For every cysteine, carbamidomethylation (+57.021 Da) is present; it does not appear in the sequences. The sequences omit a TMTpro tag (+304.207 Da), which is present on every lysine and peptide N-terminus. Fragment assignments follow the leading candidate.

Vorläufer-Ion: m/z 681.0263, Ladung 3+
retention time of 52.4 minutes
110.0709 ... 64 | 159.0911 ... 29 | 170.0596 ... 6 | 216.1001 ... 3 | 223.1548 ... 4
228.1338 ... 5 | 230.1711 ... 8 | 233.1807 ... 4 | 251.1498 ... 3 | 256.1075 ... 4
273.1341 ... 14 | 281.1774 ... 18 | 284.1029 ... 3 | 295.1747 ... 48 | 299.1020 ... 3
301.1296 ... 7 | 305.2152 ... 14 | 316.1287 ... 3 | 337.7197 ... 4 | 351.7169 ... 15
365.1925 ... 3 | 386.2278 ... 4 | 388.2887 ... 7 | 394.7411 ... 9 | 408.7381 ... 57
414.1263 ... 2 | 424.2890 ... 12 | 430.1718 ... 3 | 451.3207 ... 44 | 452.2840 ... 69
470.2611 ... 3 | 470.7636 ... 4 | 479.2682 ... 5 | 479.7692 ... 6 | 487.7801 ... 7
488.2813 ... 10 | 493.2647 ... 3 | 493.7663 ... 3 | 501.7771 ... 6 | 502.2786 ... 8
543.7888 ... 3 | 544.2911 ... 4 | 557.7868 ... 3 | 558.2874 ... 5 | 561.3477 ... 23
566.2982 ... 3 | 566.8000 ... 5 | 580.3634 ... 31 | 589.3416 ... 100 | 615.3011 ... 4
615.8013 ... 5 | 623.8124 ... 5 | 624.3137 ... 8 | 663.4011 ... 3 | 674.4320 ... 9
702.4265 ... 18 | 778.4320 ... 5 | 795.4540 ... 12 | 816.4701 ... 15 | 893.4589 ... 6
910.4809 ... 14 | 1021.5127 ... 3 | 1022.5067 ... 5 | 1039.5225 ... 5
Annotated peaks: 110.07 immonium H, 159.09 immonium W, 216.10 int(NT), 223.15 int(HI-CO), 228.13 int(IN), 251.15 int(HI), 273.13 int(NW-CO), 295.17 b2++, 301.13 int(NW), 305.22 tag ion, 316.13 int(WE), 351.72 b3++, 365.19 int(HIN), 408.74 b4++, 424.29 a1, 430.17 int(NWE), 451.32 y1, 452.28 b1, 493.26 b5-NH3++, 493.77 b5-NH3++ isotope, 501.78 b5++, 502.28 b5++ isotope, 557.79 b6-NH3++, 561.35 a2, 566.30 b6++, 580.36 y2, 589.34 b2, 615.30 b7-NH3++, 615.80 b7-NH3++ isotope, 623.81 b7++, 663.40 y3-H2O, 674.43 a3, 702.43 b3, 778.43 y4-NH3, 795.45 y4, 816.47 b4, 893.46 y5-NH3, 910.48 y5, 1021.51 y6-H2O, 1022.51 y6-NH3, 1039.52 y6
Leading candidate: FHINWEDNTEK (0.99)
PTMs: only the fixed ones
Elemental formula: C80[13C]14H139N19[15N]4O27
Calculated mass: 2040.0562 Da
Precursor error: +0.4 ppm
Intensity explained: 84%
Cleavages seen: 9 of 10
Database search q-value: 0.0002
Observed mass: 2040.057 Da

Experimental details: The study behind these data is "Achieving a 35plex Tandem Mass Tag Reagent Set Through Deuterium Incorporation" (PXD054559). In terms of species, the sample is from Homo sapiens. Experimental condition: material: cells. Digestion: trypsin. Ion dissociation was performed by HCD.